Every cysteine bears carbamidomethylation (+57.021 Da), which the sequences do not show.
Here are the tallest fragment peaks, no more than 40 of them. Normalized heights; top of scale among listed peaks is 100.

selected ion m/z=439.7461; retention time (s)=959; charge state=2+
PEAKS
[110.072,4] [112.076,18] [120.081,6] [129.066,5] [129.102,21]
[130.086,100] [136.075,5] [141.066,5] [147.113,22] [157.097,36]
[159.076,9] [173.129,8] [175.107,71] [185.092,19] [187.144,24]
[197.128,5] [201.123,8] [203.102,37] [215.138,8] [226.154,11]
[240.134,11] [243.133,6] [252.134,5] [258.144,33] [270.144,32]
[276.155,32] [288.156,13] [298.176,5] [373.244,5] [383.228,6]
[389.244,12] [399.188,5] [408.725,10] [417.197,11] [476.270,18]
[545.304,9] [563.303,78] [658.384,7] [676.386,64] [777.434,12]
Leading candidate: TTISSIEK
Confidence: almost certain
Mods: none
Molecular formula: C37H67N9O15
Theoretical neutral mass: 877.4757 Da
Precursor mass error: +2.3 ppm
Bond coverage: 6 of 7
Observed mass: 877.478 Da
Residues the ladder does not order: S5-I6
Peak labels: 147.113 = y1, 276.155 = y2, 476.270 = y4, 563.303 = y5, 676.386 = y6, 777.434 = y7, 203.102 = b2, 129.102 = y1-18, 130.086 = y1-17, 258.144 = y2-18, 185.092 = b2-18, 298.176 = b3-18, 175.107 = a2, 173.129 = internal IS-28, 187.144 = internal TI-28, 197.128 = internal TI-18, 201.123 = internal IS, 215.138 = internal TI, 243.133 = internal IE, 270.144 = internal ISS-18, 288.156 = internal ISS, 417.197 = internal SSIE

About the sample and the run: Proteolytic enzyme: trypsin. Mass spectrometer: Q Exactive. Fragmentation method: HCD.